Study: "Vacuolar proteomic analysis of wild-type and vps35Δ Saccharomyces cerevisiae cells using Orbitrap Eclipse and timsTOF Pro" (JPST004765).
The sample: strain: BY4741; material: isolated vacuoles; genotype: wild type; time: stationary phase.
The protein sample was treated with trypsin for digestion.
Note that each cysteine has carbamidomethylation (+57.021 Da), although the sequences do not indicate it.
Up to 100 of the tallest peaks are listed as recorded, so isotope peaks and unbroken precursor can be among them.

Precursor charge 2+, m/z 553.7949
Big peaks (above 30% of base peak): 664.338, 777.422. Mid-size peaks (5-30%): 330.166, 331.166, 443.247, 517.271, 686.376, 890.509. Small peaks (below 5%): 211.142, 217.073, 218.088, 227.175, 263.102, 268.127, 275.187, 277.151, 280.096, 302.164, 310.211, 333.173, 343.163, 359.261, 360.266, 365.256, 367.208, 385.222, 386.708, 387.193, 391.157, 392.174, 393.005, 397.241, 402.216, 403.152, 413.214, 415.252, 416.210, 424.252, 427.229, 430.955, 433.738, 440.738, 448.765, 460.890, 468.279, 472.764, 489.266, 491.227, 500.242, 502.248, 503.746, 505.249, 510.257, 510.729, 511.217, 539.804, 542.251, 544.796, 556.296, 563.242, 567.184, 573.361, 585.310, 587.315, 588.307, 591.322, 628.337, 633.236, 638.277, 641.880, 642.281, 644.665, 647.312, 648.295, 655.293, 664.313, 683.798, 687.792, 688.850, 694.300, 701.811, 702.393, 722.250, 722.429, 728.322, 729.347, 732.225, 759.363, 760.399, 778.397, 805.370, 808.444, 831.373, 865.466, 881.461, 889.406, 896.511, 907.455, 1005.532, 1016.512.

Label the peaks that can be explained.
- 227.175: int. LI
- 263.102: int. FD
- 330.166: b3+
- 385.222: y3-NH3+
- 391.157: int. FDQ
- 415.252: a4+
- 443.247: b4+
- 489.266: int. DLIF
- 500.242: y4-NH3+
- 517.271: y4+
- 647.312: y5-NH3+
- 664.338: y5+
- 760.399: y6-NH3+
- 777.422: y6+
- 890.509: y7+
- 1005.532: y8+

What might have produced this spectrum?
TDLIFDQVR - 0.99